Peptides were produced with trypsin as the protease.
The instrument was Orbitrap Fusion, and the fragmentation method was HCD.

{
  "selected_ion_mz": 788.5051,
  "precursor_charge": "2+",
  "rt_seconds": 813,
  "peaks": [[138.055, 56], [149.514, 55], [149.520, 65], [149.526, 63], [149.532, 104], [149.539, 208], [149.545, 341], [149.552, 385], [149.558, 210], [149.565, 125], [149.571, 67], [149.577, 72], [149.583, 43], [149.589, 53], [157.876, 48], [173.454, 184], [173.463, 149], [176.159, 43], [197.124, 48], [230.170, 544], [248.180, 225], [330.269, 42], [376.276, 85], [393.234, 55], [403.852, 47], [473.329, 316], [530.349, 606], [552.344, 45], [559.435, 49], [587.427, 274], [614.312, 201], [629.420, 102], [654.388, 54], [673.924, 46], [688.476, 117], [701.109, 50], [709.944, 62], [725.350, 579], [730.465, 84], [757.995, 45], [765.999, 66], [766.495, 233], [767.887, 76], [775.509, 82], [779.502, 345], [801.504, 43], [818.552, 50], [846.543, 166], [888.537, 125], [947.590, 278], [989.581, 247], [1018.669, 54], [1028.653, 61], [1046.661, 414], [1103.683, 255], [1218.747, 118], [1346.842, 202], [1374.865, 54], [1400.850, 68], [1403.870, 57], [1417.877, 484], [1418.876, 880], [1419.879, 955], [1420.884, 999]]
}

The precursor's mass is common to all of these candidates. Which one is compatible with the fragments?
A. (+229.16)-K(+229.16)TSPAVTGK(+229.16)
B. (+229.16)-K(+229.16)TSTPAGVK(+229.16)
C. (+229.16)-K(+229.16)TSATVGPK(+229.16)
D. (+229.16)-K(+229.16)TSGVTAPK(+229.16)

Answer: C
The matched b and y ions number 7 for A, 7 for B, 16 for C and 10 for D.

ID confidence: firm
Identified fragments: 376.276 = y(1) | 473.329 = y(2) | 530.349 = y(3) | 629.420 = y(4) | 730.465 = y(5) | 801.504 = y(6) | 888.537 = y(7) | 989.581 = y(8) | 587.427 = b(1) | 688.476 = b(2) | 775.509 = b(3) | 846.543 = b(4) | 947.590 = b(5) | 1046.661 = b(6) | 1103.683 = b(7) | 552.344 = b(7)++ | 1028.653 = b(6)-H2O | 559.435 = a(1) | 818.552 = a(4) | 1018.669 = a(6) | 779.502 = p-H2O++ | 230.170 = tag ion